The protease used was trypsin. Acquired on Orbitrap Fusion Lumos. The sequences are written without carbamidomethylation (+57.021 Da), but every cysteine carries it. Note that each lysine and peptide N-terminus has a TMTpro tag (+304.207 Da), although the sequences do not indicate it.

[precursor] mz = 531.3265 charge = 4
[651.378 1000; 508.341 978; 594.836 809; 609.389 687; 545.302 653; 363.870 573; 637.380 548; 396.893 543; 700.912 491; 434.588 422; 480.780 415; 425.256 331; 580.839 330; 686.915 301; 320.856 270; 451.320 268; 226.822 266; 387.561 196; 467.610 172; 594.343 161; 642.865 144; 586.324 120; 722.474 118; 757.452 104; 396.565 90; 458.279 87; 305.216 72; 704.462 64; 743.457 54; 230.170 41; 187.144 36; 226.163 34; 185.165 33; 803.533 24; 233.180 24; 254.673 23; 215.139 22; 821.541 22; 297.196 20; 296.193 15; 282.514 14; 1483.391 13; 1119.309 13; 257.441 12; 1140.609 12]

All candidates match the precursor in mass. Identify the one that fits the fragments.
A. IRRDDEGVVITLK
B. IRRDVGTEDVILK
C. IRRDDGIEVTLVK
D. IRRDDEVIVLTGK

It is D, IRRDDEVIVLTGK. Looking at matched b and y ions, we get 7 for A, 3 for B, 5 for C and 19 for D.

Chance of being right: 99%
Ions assigned: 451.32 is y1+; 226.16 is y1++; 508.34 is y2+; 254.67 is y2++; 609.39 is y3+; 722.47 is y4+; 821.54 is y5+; 282.51 is b4+++; 480.78 is b5++; 320.86 is b5+++; 545.30 is b6++; 363.87 is b6+++; 594.84 is b7++; 396.89 is b7+++; 651.38 is b8++; 434.59 is b8+++; 700.91 is b9++; 467.61 is b9+++; 757.45 is b10++; 296.19 is y3-H2O++; 704.46 is y4-H2O+; 803.53 is y5-H2O+; 586.32 is b7-NH3++; 642.87 is b8-NH3++; 187.14 is int(LT-CO); 215.14 is int(LT); 305.22 is whole tag